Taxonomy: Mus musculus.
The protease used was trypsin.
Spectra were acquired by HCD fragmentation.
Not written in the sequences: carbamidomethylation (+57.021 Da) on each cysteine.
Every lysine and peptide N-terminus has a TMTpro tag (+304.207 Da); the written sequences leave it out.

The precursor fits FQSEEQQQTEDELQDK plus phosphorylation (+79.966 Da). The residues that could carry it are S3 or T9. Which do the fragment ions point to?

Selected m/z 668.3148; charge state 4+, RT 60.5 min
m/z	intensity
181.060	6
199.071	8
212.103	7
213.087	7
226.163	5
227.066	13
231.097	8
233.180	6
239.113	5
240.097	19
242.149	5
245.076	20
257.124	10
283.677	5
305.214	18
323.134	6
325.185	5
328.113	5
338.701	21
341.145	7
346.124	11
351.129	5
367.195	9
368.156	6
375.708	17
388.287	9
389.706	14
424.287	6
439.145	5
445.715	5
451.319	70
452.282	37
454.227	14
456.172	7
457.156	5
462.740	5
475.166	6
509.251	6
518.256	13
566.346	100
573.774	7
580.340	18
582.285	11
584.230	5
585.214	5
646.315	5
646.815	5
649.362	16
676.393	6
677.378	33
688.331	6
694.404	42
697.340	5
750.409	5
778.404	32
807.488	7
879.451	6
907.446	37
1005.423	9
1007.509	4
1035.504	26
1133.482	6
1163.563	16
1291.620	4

FQS(ph)EEQQQTEDELQDK, modified at S3. Fits S3, not T9: b5 at 1005.423 and b6 at 1133.482.

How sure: secure
Assigned peaks: 566.346 (y2) | 451.319 (y1) | 694.404 (y3) | 452.282 (b1) | 907.446 (b5-H3PO4) | 677.378 (y3-NH3) | 778.404 (b4-H3PO4) | 1035.504 (b6-H3PO4) | 338.701 (y3-H2O++) | 245.076 (int ED) | 305.214 (tag ion) | 580.340 (b2) | 649.362 (b3-H3PO4) | 1163.563 (b7-H3PO4) | 227.066 (int ED-H2O) | 346.124 (int TED) | 582.285 (y7-NH3++) | 257.124 (int QQ) | 1005.423 (b5) | 231.097 (int TE) | 807.488 (y4) | 213.087 (int TE-H2O) | 1133.482 (b6) | 676.393 (y3-H2O) | 475.166 (int TEDE) | 424.287 (a1) | 283.677 (y2++) | 226.163 (y1++) | 242.149 (int LQ) | 328.113 (int TED-H2O) | 1291.620 (b8-H3PO4)